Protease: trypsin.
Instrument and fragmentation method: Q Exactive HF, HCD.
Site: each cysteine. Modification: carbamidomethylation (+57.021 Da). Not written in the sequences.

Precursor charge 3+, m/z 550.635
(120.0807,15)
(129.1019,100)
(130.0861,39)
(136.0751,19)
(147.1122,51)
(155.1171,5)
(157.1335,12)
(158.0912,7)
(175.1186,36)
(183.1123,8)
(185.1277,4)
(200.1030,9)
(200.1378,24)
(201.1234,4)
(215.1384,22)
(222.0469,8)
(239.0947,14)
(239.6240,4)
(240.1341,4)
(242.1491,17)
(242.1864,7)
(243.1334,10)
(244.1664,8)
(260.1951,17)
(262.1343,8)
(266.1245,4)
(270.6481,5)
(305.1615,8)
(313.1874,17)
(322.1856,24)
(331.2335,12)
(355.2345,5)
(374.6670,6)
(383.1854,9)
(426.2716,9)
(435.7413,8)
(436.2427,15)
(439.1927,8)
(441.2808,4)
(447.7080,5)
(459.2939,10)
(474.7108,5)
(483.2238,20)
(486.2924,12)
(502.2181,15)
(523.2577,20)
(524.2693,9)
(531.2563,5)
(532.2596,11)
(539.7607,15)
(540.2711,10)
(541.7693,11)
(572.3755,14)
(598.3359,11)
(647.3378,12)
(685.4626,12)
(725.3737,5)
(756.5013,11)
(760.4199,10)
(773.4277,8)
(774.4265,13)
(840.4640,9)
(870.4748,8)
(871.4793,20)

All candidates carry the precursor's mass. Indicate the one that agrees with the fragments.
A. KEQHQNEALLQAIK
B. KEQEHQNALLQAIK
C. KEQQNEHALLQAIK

A

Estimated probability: 0.99
Explained peaks: [(129.1019, "y1-H2O"), (147.1122, "y1"), (130.0861, "y1-NH3"), (523.2577, "b4"), (483.2238, "b8 2+"), (313.1874, "internal LQA"), (260.1951, "y2"), (539.7607, "b9 2+"), (572.3755, "y5"), (685.4626, "y6"), (331.2335, "y3"), (756.5013, "y7"), (459.2939, "y4"), (383.1854, "b6 2+"), (426.2716, "internal ALLQ"), (262.1343, "b4 2+"), (439.1927, "b7-NH3 2+"), (242.1864, "y2-H2O"), (374.6670, "b6-NH3 2+"), (447.7080, "b7 2+"), (355.2345, "internal LLQ"), (531.2563, "b9-NH3 2+"), (474.7108, "b8-NH3 2+"), (240.1341, "b2-H2O"), (441.2808, "y4-H2O")]